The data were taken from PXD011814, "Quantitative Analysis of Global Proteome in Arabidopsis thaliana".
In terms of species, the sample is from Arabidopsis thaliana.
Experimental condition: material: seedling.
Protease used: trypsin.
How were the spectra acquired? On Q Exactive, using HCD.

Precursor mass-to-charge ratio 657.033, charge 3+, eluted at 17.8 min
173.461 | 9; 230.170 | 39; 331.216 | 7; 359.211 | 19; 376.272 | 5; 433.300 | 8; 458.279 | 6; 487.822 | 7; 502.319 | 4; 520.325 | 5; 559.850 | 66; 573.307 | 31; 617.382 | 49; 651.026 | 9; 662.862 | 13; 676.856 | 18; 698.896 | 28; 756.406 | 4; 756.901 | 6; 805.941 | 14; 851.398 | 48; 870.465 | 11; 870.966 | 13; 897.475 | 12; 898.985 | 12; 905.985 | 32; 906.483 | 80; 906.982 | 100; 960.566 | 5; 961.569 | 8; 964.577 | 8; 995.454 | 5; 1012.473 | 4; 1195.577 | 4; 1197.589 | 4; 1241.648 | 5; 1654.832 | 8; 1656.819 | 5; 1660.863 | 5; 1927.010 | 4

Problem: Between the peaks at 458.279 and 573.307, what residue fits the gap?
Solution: It works out to 115.028, which fits aspartate (D) (residue mass 115.027).

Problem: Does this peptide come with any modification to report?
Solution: Yes, list a TMT 6/10/11-plex tag on the N-terminus, a TMT 6/10/11-plex tag on K8 and a TMT 6/10/11-plex tag on K12.

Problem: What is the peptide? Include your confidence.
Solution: [TMT6plex]-EVDYDGSK[TMT6plex]PSGK[TMT6plex]
Posterior probability: 0.99

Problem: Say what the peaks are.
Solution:
230.17	whole tag
331.22	a1
359.21	b1
376.27	y1
433.30	y2
458.28	b2
487.82	y5²⁺
502.32	y3-H2O
520.33	y3
559.85	y7²⁺
573.31	b3
617.38	y4
651.03	parent-H2O³⁺
676.86	b8²⁺
698.90	y9²⁺
756.41	y10²⁺
805.94	y11²⁺
851.40	b5
995.45	b7